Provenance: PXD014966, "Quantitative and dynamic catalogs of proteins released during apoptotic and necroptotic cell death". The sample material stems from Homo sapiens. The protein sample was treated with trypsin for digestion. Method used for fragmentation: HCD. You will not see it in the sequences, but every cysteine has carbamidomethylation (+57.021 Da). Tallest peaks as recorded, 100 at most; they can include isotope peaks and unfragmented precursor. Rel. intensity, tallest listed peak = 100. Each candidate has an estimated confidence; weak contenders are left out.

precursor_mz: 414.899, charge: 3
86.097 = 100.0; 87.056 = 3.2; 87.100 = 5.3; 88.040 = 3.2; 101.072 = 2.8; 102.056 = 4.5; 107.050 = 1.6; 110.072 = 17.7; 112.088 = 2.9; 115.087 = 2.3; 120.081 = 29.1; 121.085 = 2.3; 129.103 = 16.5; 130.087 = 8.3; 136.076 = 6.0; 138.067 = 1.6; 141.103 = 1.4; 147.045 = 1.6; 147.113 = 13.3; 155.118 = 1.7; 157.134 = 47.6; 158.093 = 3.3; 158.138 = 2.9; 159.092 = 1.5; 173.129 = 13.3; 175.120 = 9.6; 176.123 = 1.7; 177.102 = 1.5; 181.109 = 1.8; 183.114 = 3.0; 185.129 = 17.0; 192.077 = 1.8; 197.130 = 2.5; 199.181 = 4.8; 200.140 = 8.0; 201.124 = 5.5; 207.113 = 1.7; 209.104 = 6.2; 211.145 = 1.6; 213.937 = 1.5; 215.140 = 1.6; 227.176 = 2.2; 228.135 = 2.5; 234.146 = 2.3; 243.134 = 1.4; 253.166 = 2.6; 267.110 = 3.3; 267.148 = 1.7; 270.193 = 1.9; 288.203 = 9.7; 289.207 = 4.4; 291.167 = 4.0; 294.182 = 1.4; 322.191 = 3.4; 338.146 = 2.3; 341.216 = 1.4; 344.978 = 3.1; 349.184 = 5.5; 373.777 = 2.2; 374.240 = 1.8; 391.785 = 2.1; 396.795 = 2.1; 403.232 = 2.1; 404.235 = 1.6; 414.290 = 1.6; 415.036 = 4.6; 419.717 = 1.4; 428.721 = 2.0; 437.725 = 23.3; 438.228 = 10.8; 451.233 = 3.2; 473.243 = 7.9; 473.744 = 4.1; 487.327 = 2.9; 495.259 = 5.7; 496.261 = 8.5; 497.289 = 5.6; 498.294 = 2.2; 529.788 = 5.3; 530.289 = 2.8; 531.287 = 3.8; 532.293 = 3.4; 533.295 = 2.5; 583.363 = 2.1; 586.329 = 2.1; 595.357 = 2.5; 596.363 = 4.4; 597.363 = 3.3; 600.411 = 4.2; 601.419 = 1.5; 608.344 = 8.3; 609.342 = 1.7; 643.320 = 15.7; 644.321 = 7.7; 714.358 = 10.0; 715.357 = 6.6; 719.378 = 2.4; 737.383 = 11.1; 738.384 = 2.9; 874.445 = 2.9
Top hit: ALLAHEIGFGSK 0.99
Mods: none | Formula: C57H91N15O16 | Bond coverage: 11 of 11 | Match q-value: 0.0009 | Source protein: Parkinson disease protein 7 (PARK7, Q99497) | Position in protein: 111-122 | Taxon: Homo sapiens
Peak annotations:
- immonium L/I, 86.097
- immonium L/I M+1, 87.100
- immonium E, 102.056
- immonium H, 110.072
- immonium F, 120.081
- immonium F M+1, 121.085
- y1-H2O+, 129.103
- y1-NH3+, 130.087
- y1+, 147.113
- a2+, 157.134
- a2+ M+1, 158.138
- int(AH-CO), 181.109
- b2+, 185.129
- int(LL-CO), 199.181
- int(AH), 209.104
- int(EI-CO), 215.140
- int(LL), 227.176
- y2+, 234.146
- int(EI), 243.134
- int(HE), 267.110
- y3+, 291.167
- int(AHE), 338.146
- b8++, 403.232
- y8-H2O++, 428.721
- y8++, 437.725
- y8++ M+1, 438.228
- int(LAHE), 451.233
- y9++, 473.243
- y9++ M+1, 473.744
- y5+, 495.259
- y10++, 529.788
- y10++ M+1, 530.289
- y11++, 586.329
- y6+, 608.344
- y6+ M+1, 609.342
- y7-H2O+, 719.378
- y7+, 737.383
- y7+ M+1, 738.384
- y8+, 874.445